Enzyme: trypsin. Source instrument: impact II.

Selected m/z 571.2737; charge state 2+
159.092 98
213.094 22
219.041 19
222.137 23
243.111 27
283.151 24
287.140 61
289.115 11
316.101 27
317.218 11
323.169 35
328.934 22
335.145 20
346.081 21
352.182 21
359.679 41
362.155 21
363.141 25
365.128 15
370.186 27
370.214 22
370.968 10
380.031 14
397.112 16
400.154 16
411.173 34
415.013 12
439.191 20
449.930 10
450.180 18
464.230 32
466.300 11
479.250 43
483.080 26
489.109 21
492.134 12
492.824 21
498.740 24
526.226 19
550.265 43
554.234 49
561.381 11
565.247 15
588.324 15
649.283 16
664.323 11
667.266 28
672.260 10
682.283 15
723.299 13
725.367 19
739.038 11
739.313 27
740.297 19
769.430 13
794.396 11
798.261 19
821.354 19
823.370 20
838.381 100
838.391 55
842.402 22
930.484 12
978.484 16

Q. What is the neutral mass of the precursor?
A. Multiplying (m/z − 1.00728) by 2 gives a neutral mass of 1140.533 Da.

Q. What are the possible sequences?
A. SSNAGHQGVWV (prob. 0.99)

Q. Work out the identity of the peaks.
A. b9 = 838.38; imm(W) = 159.09; b6 = 554.23; b9-17^2 = 411.17; NAG internal = 243.11; b8 = 739.31; y6 = 725.37; b9-17 = 821.35; b5-17 = 400.15; b7 = 682.28; y5 = 588.32; b3 = 289.12

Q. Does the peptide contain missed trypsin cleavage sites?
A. Count: 0.

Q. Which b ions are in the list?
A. b3, b6, b7, b8 and b9.

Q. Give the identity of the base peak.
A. The ion b9 accounts for m/z 838.381: the first 9 residues (SSNAGHQGV), charge 1+.